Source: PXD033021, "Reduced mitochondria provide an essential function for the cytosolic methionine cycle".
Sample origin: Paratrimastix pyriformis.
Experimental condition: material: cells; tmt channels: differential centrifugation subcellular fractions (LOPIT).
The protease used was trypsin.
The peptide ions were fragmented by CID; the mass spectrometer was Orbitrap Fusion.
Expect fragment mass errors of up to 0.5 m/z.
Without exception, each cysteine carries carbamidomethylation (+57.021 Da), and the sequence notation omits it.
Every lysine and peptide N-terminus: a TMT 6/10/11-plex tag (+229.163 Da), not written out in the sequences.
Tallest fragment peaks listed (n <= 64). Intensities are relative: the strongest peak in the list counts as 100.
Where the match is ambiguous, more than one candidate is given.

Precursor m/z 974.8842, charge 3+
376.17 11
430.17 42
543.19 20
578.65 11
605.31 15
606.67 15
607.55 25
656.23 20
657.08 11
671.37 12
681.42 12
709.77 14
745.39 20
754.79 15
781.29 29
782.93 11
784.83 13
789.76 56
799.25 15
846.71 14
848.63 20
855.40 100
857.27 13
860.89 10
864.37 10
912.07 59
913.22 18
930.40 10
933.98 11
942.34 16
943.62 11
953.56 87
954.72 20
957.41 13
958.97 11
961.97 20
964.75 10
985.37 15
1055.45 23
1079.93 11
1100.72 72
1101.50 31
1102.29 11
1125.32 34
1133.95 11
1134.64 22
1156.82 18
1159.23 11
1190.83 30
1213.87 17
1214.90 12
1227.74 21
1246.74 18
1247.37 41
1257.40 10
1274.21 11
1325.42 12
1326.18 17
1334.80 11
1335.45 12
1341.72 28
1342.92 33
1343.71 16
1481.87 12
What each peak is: y4+ = 430.17 | y5+ = 543.19 | y6+ = 656.23 | y9+ = 953.56 | y10+ = 1100.72 | y11+ = 1213.87 | y11++ = 607.55 | y16++ = 848.63 | b4+ = 745.39 | b8+ = 1055.45 | b10+ = 1227.74 | b11+ = 1341.72 | b14++ = 799.25 | b15++ = 855.40 | b16++ = 912.07 | b17++ = 985.37 | b20++ = 1133.95 | b21++ = 1190.83 | b22++ = 1247.37 | b14-H2O++ = 789.76 | b20-H2O++ = 1125.32 | y6+ M+1 = 657.08 | y9+ M+1 = 954.72 | y11+ M+1 = 1214.90
Peptide call: LLECPAAATANPSALLFPTVLLPASR
Estimated confidence: 90%
Runners-up: nothing close
PTMs: only the fixed ones
Elemental formula: C130[13C]4H221N32[15N]O37S
Error: +1.9 ppm
Matched intensity: 58%
Bond coverage: 11 of 25
From protein: PIK helical domain-containing protein (PAPYR_5085, A0ABQ8UNY0)
Position in protein: 281-306
Order not shown by the fragments: L1-C4, P5-A8, T9-A10, P12-A14, P18-V20, P23-R26